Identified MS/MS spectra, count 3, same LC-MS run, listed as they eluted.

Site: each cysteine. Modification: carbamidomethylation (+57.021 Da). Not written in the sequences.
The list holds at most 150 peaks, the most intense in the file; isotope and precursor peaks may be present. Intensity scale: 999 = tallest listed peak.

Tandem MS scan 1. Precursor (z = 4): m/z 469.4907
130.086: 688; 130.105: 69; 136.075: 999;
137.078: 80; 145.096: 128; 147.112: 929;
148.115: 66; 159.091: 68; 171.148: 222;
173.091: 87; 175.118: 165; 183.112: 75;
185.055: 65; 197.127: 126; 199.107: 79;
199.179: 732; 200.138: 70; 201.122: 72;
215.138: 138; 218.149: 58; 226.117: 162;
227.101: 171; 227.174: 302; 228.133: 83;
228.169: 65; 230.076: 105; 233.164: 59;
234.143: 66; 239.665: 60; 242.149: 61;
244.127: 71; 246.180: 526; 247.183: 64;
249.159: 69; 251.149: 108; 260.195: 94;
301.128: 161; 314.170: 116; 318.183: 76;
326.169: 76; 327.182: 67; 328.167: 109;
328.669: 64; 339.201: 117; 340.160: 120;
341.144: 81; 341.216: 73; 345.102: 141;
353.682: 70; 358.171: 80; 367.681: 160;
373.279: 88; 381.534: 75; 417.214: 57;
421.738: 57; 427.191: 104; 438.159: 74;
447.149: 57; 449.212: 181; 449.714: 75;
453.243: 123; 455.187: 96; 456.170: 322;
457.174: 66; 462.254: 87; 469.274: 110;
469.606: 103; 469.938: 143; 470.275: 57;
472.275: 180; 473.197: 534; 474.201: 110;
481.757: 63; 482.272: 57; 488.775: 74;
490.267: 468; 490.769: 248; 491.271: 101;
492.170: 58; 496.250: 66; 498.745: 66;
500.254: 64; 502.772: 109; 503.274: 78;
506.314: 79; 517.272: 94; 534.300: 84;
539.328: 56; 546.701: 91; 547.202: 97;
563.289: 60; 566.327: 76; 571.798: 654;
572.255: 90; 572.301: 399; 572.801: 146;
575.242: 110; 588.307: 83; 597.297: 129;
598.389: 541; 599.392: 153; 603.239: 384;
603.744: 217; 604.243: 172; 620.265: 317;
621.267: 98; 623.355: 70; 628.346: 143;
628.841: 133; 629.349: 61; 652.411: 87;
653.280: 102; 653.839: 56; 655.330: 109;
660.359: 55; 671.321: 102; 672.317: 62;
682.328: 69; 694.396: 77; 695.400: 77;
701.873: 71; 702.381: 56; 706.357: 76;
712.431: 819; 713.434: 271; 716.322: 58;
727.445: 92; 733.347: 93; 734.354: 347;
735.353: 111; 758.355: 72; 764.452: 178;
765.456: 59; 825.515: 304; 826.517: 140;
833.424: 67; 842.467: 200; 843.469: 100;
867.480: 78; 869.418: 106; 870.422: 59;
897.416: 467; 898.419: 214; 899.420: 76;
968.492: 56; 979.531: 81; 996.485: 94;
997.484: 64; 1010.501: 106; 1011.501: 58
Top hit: KDNDFIYHDRVPEVK
Assignment confidence: near certain, 99%
Precursor mass error: +0.8 ppm; Intensity explained: 46%; Bond coverage: 11 of 14; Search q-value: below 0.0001; Measured neutral mass: 1873.934 Da; Order not fixed by the main ion series: K1-D2, R10-V11, P12-E13
Fragment matches:
136.08 → immonium Y
147.11 → y1
130.09 → y1-NH3
571.80 → y9++
473.20 → b4
246.18 → y2
490.27 → y8++
572.30 → y9++ M+1
603.24 → b5-NH3
456.17 → b4-NH3
620.27 → b5
490.77 → y8++ M+1
842.47 → y7
472.28 → y4
604.24 → b5-NH3 M+1
227.10 → b2-NH3
226.12 → b2-H2O
301.13 → internal YH
572.80 → y9++ M+2
628.35 → y10++
345.10 → internal DND
197.13 → internal VP
340.16 → b3-H2O
474.20 → b4 M+1
230.08 → internal DN
491.27 → y8++ M+2
843.47 → y7 M+1
621.27 → b5 M+1
455.19 → b4-H2O
733.35 → b6
727.45 → y6
572.26 → internal YHDR
341.14 → b3-NH3
979.53 → y8
137.08 → immonium Y M+1
358.17 → b3
326.17 → internal VPE
381.53 → y9+++
701.87 → y11++
244.13 → b2
327.18 → y8+++
457.17 → b4-NH3 M+1
148.12 → y1 M+1
228.17 → y2-H2O
247.18 → y2 M+1
481.76 → y8-NH3++
563.29 → y9-NH3++
492.17 → internal DNDF
716.32 → b6-NH3
482.27 → internal RVPE
421.74 → y7++

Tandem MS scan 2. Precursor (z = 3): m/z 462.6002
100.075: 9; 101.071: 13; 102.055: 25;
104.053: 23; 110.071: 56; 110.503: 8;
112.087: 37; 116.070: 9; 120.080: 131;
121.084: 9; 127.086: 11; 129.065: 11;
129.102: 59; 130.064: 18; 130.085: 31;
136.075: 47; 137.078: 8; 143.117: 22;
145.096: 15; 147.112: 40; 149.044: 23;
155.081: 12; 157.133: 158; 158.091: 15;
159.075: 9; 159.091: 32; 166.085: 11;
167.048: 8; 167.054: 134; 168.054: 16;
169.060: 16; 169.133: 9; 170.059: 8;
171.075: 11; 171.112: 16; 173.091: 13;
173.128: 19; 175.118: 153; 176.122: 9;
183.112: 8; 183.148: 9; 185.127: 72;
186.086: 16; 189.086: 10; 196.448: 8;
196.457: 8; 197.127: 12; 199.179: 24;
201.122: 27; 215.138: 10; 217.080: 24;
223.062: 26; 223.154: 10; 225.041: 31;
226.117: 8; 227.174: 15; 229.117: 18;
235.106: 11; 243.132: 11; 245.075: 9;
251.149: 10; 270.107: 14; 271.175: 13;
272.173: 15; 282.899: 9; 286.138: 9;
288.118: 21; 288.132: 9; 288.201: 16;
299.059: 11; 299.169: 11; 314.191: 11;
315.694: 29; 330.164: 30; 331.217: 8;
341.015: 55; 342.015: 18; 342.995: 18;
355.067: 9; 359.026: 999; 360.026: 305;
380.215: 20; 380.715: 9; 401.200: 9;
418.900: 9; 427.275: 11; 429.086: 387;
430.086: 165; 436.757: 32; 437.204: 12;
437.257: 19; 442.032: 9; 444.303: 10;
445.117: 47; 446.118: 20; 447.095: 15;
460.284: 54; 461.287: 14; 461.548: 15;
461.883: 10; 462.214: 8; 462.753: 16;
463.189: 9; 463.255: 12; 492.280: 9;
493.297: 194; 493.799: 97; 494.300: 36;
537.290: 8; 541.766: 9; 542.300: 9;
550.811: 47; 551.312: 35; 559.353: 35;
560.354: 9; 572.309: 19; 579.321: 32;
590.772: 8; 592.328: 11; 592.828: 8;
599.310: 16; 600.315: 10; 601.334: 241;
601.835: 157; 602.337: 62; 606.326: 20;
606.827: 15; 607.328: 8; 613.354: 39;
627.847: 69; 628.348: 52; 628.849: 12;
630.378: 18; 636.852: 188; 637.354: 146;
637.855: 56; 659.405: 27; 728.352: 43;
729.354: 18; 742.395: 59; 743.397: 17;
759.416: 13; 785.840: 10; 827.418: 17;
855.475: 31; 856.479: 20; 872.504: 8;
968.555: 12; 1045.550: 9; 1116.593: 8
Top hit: LATDLLEWIRR
Assignment confidence: very likely, 95%
Precursor mass error: -2.8 ppm; Intensity explained: 39%; Bond coverage: 10 of 10; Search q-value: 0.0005; Measured neutral mass: 1384.779 Da; Order not fixed by the main ion series: none
Fragment matches:
601.33 → y9++
493.30 → y7++
636.85 → y10++
157.13 → a2
601.84 → y9++ M+1
175.12 → y1
637.35 → y10++ M+1
493.80 → y7++ M+1
185.13 → b2
627.85 → y10-H2O++
602.34 → y9++ M+2
742.40 → y5-NH3
637.86 → y10++ M+2
628.35 → y10-H2O++ M+1
550.81 → y8++
613.35 → y4-NH3
112.09 → immonium R-NH3
494.30 → y7++ M+2
551.31 → y8++ M+1
159.09 → immonium W
436.76 → y6++
855.48 → y6-NH3
330.16 → internal TDL
315.69 → y4++
102.06 → immonium E
288.12 → internal ATD
856.48 → y6-NH3 M+1
380.22 → y5++
437.26 → y6++ M+1
630.38 → y4
743.40 → y5-NH3 M+1
158.09 → y1-NH3
270.11 → internal ATD-H2O
759.42 → y5
628.85 → y10-H2O++ M+2
968.56 → y7-NH3
314.19 → y2-NH3
427.28 → y3-NH3
592.33 → y9-H2O++
444.30 → y3
542.30 → y8-NH3++
401.20 → b4
176.12 → y1 M+1
380.72 → y5++ M+1
592.83 → y9-H2O++ M+1
872.50 → y6
331.22 → y2

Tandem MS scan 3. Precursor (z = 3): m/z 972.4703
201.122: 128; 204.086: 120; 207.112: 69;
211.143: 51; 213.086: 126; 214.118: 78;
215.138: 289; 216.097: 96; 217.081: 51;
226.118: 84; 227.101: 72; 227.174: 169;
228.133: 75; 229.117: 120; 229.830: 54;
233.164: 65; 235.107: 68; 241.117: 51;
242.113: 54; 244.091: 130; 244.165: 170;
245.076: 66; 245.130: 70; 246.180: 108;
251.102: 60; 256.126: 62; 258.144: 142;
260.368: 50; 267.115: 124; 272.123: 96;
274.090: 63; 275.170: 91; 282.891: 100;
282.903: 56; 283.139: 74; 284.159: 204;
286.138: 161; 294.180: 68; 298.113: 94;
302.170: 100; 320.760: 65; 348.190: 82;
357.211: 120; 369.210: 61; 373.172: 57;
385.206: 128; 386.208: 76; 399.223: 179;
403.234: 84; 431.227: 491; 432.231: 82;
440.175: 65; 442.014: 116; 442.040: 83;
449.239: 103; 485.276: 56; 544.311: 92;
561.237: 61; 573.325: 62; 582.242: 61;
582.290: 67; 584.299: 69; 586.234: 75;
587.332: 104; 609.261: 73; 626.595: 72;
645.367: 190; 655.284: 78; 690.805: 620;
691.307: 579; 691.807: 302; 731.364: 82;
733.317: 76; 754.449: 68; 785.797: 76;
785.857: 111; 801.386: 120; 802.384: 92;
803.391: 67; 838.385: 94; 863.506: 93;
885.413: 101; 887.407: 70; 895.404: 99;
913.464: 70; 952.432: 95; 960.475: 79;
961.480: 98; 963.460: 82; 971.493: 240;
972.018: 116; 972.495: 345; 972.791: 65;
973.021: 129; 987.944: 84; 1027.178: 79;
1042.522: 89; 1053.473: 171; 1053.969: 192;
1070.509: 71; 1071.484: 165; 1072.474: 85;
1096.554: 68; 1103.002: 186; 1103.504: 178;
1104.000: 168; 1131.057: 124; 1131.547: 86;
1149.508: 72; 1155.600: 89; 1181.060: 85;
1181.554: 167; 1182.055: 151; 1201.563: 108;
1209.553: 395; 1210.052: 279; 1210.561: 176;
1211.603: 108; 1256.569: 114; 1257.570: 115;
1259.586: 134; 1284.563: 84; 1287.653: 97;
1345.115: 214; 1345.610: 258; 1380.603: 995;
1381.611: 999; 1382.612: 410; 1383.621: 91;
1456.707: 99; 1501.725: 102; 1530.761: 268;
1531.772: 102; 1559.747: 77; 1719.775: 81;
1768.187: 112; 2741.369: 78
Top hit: ILGDVGGVVMANACGPCIGQWDRQDVK
Assignment confidence: very likely, 90%
Precursor mass error: +0.1 ppm; Intensity explained: 20%; Bond coverage: 12 of 26; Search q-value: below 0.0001; Measured neutral mass: 2914.389 Da; Order not fixed by the main ion series: G3-D4, G7-V8, A13-G15, P16-D22, R23-D25, V26-K27
Fragment matches:
1209.55 → y22++
1210.05 → y22++ M+1
1345.61 → y25++ M+1
1345.12 → y25++
1053.97 → y18++ M+1
645.37 → y5
1103.00 → y19++
399.22 → b4
1103.50 → y19++ M+1
1210.56 → y22++ M+2
1053.47 → y18++
227.17 → b2
1104.00 → y19++ M+2
1181.55 → y21++ M+1
1182.06 → y21++ M+2
246.18 → y2
1501.73 → y12
895.40 → y15++
952.43 → y16++
1181.06 → y21++
987.94 → y17++

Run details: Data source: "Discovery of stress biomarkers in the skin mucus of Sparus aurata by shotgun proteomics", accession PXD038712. Source organism: Sparus aurata. Gilthead seabream were exposed to mild and more intense levels of different stressors (overcrowding, repeated net-handling, hypoxia) in triplicate tanks, with four fish per tank sampled. Skin mucus proteomes were profiled by shotgun proteomics to find minimally invasive stress biomarkers and stress-related pathway changes. Sample conditions: material: skin mucus; treatment: hypoxia. The digestion used trypsin. These spectra were measured on Q Exactive.